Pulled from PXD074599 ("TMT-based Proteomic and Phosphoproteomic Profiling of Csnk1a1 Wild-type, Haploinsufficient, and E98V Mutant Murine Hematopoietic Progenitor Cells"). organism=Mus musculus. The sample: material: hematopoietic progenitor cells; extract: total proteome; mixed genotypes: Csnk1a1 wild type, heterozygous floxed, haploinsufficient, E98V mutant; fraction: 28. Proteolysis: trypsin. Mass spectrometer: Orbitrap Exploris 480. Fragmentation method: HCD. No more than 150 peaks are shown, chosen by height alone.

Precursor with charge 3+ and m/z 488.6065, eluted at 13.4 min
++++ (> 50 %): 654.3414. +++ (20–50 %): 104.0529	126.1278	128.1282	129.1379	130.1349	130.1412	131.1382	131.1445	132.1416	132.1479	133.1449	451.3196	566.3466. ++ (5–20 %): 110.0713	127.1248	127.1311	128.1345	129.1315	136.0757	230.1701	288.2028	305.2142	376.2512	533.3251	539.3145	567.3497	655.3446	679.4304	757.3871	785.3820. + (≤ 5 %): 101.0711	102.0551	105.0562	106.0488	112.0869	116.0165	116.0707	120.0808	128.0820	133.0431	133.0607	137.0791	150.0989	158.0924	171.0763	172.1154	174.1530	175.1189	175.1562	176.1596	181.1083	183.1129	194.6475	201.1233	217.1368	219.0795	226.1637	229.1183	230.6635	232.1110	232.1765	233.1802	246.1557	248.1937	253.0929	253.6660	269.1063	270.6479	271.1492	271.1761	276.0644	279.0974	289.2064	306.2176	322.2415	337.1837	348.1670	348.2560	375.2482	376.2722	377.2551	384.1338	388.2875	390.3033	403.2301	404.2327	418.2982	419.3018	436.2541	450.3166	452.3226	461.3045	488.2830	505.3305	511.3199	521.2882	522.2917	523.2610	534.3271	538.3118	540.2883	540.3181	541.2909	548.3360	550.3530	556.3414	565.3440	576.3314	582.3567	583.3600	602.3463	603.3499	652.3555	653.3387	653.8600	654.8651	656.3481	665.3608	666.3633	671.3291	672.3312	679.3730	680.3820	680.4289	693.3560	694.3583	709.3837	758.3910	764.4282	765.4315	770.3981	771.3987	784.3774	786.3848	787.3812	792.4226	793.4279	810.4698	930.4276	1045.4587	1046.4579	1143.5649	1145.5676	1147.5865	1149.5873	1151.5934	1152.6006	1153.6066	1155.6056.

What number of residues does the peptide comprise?
7 residues long.

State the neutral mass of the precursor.
It is 1462.798 Da, since (m/z − 1.00728) × 3 gives that value.

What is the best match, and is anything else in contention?
1. (+304.21)-AYDMLDK(+304.21) (99%)

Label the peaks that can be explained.
451.3196 -> y1 | 226.1637 -> y1^2+ | 566.3466 -> y2 | 679.4304 -> y3 | 810.4698 -> y4 | 376.2512 -> b1 | 539.3145 -> b2 | 654.3414 -> b3 | 785.3820 -> b4 | 548.3360 -> y2-H2O | 348.2560 -> a1 | 511.3199 -> a2 | 757.3871 -> a4 | 201.1233 -> internal LD-CO | 229.1183 -> internal LD | 279.0974 -> internal YD | 104.0529 -> Imm-M | 136.0757 -> Imm-Y | 305.2142 -> tag ion | 126.1278 -> reporter ion | 127.1248 -> reporter ion | 127.1311 -> reporter ion | 128.1282 -> reporter ion | 128.1345 -> reporter ion | 129.1315 -> reporter ion | 129.1379 -> reporter ion | 130.1349 -> reporter ion | 130.1412 -> reporter ion | 131.1382 -> reporter ion | 131.1445 -> reporter ion | 132.1416 -> reporter ion | 132.1479 -> reporter ion | 133.1449 -> reporter ion | 105.0562 -> Imm-M 13C | 137.0791 -> Imm-Y 13C | 306.2176 -> tag ion 13C | 377.2551 -> b1 13C | 452.3226 -> y1 13C | 540.3181 -> b2 13C | 567.3497 -> y2 13C | 655.3446 -> b3 13C | 656.3481 -> b3 13C2 | 680.4289 -> y3 13C | 758.3910 -> a4 13C | 786.3848 -> b4 13C | 787.3812 -> b4 13C2